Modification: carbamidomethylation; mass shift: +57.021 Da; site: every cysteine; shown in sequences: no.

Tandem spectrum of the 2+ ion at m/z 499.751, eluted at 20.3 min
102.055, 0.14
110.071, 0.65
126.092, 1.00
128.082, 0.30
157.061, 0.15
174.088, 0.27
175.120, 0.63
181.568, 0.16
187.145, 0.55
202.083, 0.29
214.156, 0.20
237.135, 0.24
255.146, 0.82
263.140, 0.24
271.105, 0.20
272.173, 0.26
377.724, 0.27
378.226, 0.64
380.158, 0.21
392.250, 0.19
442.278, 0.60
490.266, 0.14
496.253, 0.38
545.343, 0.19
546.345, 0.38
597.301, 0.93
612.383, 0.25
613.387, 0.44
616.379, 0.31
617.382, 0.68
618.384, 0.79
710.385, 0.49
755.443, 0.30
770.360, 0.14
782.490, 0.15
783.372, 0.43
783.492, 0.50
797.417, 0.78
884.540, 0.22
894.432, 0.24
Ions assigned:
- 175.120: y1
- 496.253: y4
- 597.301: y5
- 710.385: y6
- 797.417: y7
- 202.083: b2
- 271.105: b3-H2O
- 174.088: a2
Suggested sequence: NSSLTSAYR
Confidence: firm
Chemical formula: C41H67N13O16
Calculated monoisotopic mass: 997.4829 Da
Intensity explained: 25%
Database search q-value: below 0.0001
Protein: Nucleoporin NUP100/NSP100 (NUP100, Q02629)
Organism: Saccharomyces cerevisiae
Observed mass: 997.487 Da

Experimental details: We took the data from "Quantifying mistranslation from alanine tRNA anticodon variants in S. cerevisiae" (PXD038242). Species of origin: Saccharomyces cerevisiae. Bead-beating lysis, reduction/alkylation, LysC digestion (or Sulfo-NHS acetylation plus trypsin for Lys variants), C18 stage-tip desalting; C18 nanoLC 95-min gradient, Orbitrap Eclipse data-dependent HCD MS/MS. Recorded for this sample: material: cells; medium: medium lacking leucine and uracil. Digestion of the proteins employed trypsin. The measurements used Orbitrap Eclipse as the mass spectrometer and HCD for fragmentation.